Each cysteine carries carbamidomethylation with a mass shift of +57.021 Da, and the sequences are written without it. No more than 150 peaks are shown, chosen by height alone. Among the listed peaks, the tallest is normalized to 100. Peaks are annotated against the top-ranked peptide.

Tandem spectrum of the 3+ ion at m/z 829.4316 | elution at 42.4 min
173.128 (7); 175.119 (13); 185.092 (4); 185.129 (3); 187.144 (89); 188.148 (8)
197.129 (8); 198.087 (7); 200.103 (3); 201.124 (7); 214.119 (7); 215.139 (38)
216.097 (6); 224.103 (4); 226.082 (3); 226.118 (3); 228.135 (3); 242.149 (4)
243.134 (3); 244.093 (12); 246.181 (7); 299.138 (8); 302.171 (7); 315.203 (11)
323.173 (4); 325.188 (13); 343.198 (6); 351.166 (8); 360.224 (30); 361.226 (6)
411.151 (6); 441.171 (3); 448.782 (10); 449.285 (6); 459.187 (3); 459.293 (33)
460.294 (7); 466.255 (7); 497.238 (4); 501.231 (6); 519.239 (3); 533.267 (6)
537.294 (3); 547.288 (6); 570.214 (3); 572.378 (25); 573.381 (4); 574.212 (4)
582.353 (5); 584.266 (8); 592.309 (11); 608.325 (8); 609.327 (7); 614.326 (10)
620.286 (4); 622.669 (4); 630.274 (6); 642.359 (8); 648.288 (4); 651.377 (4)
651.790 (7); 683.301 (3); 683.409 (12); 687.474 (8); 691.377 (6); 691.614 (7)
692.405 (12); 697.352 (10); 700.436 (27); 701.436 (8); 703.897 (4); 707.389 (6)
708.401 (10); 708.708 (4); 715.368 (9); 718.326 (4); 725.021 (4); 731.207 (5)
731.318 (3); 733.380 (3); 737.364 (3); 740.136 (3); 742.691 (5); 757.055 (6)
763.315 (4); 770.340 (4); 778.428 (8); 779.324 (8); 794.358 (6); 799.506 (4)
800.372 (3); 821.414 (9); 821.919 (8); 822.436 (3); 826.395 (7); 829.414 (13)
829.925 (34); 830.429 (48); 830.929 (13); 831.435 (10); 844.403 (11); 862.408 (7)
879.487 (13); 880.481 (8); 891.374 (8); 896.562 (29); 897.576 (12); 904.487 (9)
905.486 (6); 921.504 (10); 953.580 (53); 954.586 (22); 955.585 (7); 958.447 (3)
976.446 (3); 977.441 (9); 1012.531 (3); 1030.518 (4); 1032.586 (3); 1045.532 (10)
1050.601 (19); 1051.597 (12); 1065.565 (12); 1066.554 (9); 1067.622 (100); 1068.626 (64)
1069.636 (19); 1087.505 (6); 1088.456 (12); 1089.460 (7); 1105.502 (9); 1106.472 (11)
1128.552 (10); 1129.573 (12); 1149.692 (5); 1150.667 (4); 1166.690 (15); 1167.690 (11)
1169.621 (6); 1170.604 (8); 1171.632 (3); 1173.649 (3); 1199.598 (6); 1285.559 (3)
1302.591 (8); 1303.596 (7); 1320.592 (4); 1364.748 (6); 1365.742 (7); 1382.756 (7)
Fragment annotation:
246.181  y2 +VK
360.224  y3 +N
459.293  y4 +V
572.378  y5 +I
700.436  y6 +Q
799.506  y7 +V
896.562  y8 +P
448.782  y8 2+
953.580  y9 +G
1067.622  y10 +N
1166.690  y11 +V
215.139  b2 +TL
302.171  b3 +S
620.286  b7
733.380  b8 +L
862.408  b9 +E
977.441  b10 +D
1105.502  b11 +Q
1320.592  b13 +NT
343.198  y3-NH3
683.409  y6-NH3
1050.601  y10-NH3
1364.748  y13-NH3
197.129  b2-H2O
715.368  b8-H2O
844.403  b9-H2O
1302.591  b13-H2O
187.144  a2
173.128  int(LS-CO)
198.087  int(NT-H2O)
201.124  int(LS)
214.119  int(VN)
216.097  int(NT)
228.135  int(VQ)
242.149  int(QI)
243.134  int(LE)
244.093  int(DQ)
325.188  int(PVQ)
459.187  int(DQNT)
188.148  a2 iso1
361.226  y3 iso1
449.285  y8 2+ iso1
460.294  y4 iso1
573.381  y5 iso1
701.436  y6 iso1
954.586  y9 iso1
955.585  y9 iso2
1051.597  y10-NH3 iso1
1068.626  y10 iso1
1069.636  y10 iso2
1167.690  y11 iso1
1303.596  b13-H2O iso1
1365.742  y13-NH3 iso1
Proposed peptide: TLSGSSSLEDQNTVNGPVQIVNVK
Conf.: 0.99
Not ruled out: none found
PTMs: none | Monoisotopic mass: 2485.2660 Da | Protein match: Serine/threonine-protein kinase SMG1 (SMG1, Q96Q15) | Protein positions: 3042-3065 | Species: Homo sapiens | Neutral mass: 2485.273 Da

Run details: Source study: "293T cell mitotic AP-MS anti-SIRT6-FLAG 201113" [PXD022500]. organism=Homo sapiens. Experimental condition: strain: HEK293T; material: cells; treatment: paclitaxel (mitotic arrest); time: mitosis; medium: DMEM with 10% fetal bovine serum; extract: anti-FLAG immunoprecipitation, in-gel digest. Proteins were cut into peptides with trypsin. For these measurements the instrument was Q Exactive HF and fragmentation was done by HCD.